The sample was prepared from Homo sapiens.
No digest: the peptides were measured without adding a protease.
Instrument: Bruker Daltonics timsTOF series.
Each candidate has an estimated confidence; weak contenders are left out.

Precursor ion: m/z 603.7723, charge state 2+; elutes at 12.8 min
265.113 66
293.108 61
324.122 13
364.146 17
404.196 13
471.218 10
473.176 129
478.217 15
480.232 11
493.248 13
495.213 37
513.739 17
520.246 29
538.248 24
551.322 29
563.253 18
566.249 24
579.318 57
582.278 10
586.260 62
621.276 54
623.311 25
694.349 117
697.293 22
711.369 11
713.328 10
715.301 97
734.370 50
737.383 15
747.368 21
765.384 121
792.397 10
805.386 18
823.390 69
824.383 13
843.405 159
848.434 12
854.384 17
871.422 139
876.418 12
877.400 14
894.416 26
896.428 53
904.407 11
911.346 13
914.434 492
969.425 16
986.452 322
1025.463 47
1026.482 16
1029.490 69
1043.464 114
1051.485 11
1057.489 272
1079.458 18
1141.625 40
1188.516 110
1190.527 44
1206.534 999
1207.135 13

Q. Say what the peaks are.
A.
  473.176 y4
  586.260 y5
  715.301 y6
  843.405 y7
  914.434 y8
  1043.464 y9
  293.108 b2
  364.146 b3
  621.276 b5
  734.370 b6
  871.422 b7
  986.452 b8
  1057.489 b9
  697.293 y6-H2O
  896.428 y8-H2O
  1025.463 y9-H2O
  513.739 y9-NH3 2+
  854.384 b7-NH3
  969.425 b8-NH3
  520.246 b9-H2O 2+
  265.113 a2
  1029.490 a9
  1206.534 precursor
  324.122 int. HDA
  495.213 int. ELHD
  1026.482 y9-H2O 13C

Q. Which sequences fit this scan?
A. YEAKELHDAM, probability 0.99

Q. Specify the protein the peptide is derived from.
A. Annexin A8 (ANXA8, P13928), residues 97 to 106; number of other genes with the same peptide: 1.

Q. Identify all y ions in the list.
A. y4, y5, y6, y7, y8 and y9.

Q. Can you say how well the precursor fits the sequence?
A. Compared with the calculated m/z (603.7766), the error amounts to -7.1 ppm.

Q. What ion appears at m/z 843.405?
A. The peak at m/z 843.405 is assigned to y7, which represents the last 7 residues (KELHDAM), charge 1+.